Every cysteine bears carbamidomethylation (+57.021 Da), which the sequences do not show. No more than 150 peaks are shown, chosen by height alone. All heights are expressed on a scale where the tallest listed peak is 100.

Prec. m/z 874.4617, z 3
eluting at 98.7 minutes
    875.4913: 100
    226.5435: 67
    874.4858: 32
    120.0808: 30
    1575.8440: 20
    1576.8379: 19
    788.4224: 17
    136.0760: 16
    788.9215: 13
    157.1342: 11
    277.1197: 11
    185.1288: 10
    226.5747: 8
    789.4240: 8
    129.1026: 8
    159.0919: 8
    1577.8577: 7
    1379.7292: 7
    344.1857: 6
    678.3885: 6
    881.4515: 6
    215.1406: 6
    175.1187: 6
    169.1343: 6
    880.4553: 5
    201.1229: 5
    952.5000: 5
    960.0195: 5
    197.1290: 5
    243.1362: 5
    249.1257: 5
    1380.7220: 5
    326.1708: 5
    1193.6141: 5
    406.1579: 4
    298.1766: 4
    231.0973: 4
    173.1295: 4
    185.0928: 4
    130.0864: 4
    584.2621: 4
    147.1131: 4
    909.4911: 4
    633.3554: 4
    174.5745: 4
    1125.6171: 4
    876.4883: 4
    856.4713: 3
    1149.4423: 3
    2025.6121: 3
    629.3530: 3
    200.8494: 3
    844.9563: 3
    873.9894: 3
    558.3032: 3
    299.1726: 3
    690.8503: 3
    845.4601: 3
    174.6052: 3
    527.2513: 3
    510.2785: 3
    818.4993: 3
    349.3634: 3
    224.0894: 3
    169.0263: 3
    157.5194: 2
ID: AIFEELTEIPVSVELASDFLDRK [0.90]
Calculated monoisotopic mass: 2620.3636 Da
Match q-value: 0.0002
Measured neutral mass: 2620.363 Da
Residues whose order the peaks leave open: A1-I2, F3-L6, P10-V11, S12-V13, E14-A16, S17-D18, F19-R22
Assigned peaks: [(147.1131, "y1+"), (678.3885, "y5+"), (880.4553, "y7+"), (1193.6141, "y10+"), (1379.7292, "y12+"), (1575.8440, "y14+"), (788.4224, "y14++"), (844.9563, "y15++"), (909.4911, "y16++"), (960.0195, "y17++"), (185.1288, "b2+"), (129.1026, "y1-H2O+"), (130.0864, "y1-NH3+"), (157.1342, "a2+"), (120.0808, "F immonium"), (788.9215, "y14++ isotope"), (789.4240, "y14++ 2nd isotope"), (845.4601, "y15++ isotope"), (1380.7220, "y12+ isotope"), (1576.8379, "y14+ isotope")]

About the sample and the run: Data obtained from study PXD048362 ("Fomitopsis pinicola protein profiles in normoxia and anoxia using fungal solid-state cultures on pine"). Sample species: Fomitopsis pinicola. Enzymatic digestion was performed using trypsin. The peptides were measured on Orbitrap Exploris 480.